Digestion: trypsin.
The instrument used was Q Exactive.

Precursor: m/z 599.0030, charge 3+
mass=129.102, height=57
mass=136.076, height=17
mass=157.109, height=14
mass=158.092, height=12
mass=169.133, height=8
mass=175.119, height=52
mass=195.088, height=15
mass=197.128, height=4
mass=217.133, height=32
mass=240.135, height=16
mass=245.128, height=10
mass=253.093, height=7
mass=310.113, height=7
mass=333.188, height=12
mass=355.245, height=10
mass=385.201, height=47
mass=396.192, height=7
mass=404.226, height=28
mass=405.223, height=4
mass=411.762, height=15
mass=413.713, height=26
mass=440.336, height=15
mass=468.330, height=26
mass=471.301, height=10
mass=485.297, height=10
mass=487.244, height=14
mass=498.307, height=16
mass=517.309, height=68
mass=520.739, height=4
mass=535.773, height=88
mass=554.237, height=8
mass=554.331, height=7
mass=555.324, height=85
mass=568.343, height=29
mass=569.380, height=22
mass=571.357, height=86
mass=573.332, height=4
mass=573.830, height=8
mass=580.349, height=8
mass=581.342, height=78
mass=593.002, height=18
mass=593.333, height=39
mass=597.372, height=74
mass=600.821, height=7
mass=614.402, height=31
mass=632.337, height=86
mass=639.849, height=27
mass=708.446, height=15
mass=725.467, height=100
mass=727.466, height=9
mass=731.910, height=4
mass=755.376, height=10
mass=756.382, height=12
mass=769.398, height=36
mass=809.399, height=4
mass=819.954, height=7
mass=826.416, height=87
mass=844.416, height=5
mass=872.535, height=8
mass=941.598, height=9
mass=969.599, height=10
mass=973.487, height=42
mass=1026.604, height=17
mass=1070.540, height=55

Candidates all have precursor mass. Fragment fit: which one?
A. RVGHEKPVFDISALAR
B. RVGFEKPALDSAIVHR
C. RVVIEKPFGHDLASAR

RVVIEKPFGHDLASAR (C). Matched b and y ion counts: 4 for A, 3 for B and 23 for C.

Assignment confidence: 99%
Fragment matches: y1+ = 175.119, y3+ = 333.188, y4+ = 404.226, y5+ = 517.309, y6+ = 632.337, y7+ = 769.398, y7++ = 385.201, y8+ = 826.416, y8++ = 413.713, y9+ = 973.487, y9++ = 487.244, y10+ = 1070.540, y10++ = 535.773, y15++ = 819.954, b3+ = 355.245, b4+ = 468.330, b5+ = 597.372, b6+ = 725.467, b7++ = 411.762, b8++ = 485.297, b9+ = 1026.604, b11++ = 639.849, b13++ = 731.910, y1-H2O+ = 157.109, y1-NH3+ = 158.092, y8-NH3+ = 809.399, b5-NH3+ = 580.349, b6-NH3+ = 708.446, b10-H2O++ = 573.332, b10-NH3++ = 573.830, a4+ = 440.336, a5+ = 569.380, p-H2O+++ = 593.002, p-NH3+++ = 593.333, int. GH = 195.088, int. PF-CO = 217.133, int. PF = 245.128, int. HD = 253.093, int. GHD = 310.113, int. PFGHD = 554.237